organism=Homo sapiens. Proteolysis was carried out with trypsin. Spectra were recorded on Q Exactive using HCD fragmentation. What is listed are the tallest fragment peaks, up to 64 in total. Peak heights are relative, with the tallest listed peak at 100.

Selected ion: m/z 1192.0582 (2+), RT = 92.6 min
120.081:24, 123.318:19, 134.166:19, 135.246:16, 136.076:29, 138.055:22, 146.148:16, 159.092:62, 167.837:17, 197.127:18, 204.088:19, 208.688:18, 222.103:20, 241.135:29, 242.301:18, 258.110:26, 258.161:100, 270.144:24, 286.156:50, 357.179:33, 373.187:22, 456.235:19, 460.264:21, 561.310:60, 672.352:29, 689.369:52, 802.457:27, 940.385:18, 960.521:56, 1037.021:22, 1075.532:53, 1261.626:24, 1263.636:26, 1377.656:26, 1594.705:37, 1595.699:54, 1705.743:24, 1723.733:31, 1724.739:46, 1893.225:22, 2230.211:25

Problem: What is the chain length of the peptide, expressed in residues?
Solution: It has 21 residues.

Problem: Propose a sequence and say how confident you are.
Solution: WVSTSVESMDWDSAIQTGFTK[Label:13C(6)15N(2)] (prob. 99%)

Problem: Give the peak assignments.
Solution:
- 460.264: y4
- 561.310: y5
- 689.369: y6
- 802.457: y7
- 960.521: y9
- 1075.532: y10
- 1261.626: y11
- 1594.705: y14
- 286.156: b2
- 373.187: b3
- 672.352: y6-NH3
- 1705.743: y15-H2O
- 258.161: a2
- 120.081: imm(F)
- 159.092: imm(W)
- 1595.699: y14 iso1

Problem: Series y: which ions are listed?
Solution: y4, y5, y6, y7, y9, y10, y11 and y14.

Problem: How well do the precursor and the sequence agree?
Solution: The calculated m/z comes out at 1192.0537, for an error of +3.7 ppm.

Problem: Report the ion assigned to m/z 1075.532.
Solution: m/z 1075.532 is y10: the last 10 residues (DSAIQTGFTK), charge 1+.

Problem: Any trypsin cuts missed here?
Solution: Count: 0.